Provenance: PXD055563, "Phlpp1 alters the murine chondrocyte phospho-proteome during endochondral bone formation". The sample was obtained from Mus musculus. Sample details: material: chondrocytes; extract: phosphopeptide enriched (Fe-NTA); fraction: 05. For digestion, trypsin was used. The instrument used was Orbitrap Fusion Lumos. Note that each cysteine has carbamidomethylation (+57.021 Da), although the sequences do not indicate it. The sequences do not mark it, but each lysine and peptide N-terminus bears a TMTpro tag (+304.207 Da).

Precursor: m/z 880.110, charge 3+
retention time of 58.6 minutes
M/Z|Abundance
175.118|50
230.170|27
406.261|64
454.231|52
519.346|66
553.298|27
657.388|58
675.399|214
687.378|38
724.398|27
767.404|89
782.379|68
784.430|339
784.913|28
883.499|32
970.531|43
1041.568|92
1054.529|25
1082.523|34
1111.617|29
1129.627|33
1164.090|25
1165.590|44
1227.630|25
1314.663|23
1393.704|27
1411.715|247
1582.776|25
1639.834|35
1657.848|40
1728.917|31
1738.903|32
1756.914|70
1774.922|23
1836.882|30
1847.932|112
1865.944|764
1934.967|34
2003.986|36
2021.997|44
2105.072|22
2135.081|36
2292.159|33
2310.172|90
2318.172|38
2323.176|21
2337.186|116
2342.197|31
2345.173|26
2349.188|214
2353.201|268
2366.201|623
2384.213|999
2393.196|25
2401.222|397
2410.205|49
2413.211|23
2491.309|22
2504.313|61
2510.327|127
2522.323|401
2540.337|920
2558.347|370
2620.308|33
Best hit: TLSS(ph)PSNRPSGEASVPPTSAVGR
Conf.: probable
Alternative assignments: nothing close
Formula: C101[13C]7H182N31[15N]2O41P
Monoisotopic mass: 2637.3084 Da
Share of listed intensity explained: 29%
Backbone bonds with an ion: 11 of 22
Measured neutral mass: 2637.308 Da
Fragment annotation:
| m/z | ion |
|---|---|
| 175.12 | y1 |
| 406.26 | b1 |
| 454.23 | internal PPTSA |
| 519.35 | b2 |
| 553.30 | internal PPTSAV |
| 675.40 | b4-H3PO4 |
| 687.38 | y7 |
| 767.40 | y8-NH3 |
| 784.43 | y8 |
| 883.50 | y9 |
| 970.53 | y10 |
| 1041.57 | y11 |
| 1129.63 | b8-H3PO4 |
| 1227.63 | y13 |
| 1314.66 | y14 |
| 1657.85 | b14-H3PO4 |
| 1756.91 | b15-H3PO4 |
| 1836.88 | b15-H2O |
| 1847.93 | y19-H2O |
| 1865.94 | y19 |
| 1934.97 | y20-H3PO4 |
| 2022.00 | y21-H3PO4 |
| 2135.08 | y22-H3PO4 |